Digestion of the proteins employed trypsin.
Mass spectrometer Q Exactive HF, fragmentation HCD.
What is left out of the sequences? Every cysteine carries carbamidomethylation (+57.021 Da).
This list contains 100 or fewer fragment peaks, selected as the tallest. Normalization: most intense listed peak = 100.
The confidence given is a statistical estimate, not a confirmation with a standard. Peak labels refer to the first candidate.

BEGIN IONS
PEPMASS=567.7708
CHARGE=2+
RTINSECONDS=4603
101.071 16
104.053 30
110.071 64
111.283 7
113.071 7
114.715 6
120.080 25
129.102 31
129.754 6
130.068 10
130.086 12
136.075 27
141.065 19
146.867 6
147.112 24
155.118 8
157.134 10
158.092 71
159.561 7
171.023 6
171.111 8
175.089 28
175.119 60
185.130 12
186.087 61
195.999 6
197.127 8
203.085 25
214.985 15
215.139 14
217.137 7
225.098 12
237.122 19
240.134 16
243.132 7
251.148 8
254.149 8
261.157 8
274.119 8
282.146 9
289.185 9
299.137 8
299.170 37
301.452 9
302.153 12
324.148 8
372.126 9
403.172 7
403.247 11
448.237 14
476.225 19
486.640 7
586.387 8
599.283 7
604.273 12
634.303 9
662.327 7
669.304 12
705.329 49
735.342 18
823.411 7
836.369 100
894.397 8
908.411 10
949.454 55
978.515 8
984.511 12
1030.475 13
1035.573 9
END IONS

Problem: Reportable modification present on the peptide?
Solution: No, none.

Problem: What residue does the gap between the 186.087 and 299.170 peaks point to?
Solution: The residue mass of leucine or isoleucine (L/I) is 113.084, which matches the gap of 113.083.

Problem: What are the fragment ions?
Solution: 175.119 (y1 +R), 476.225 (y3 +WD), 705.329 (y5 +TQ), 836.369 (y6 +M), 949.454 (y7 +I), 186.087 (b2 +NA), 299.170 (b3 +I), 282.146 (b3-NH3), 158.092 (a2), 157.134 (AI-CO internal), 185.130 (AI internal), 101.071 (immonium Q), 104.053 (immonium M)

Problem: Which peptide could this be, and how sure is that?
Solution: NAIMTQWDR
Confidence: secure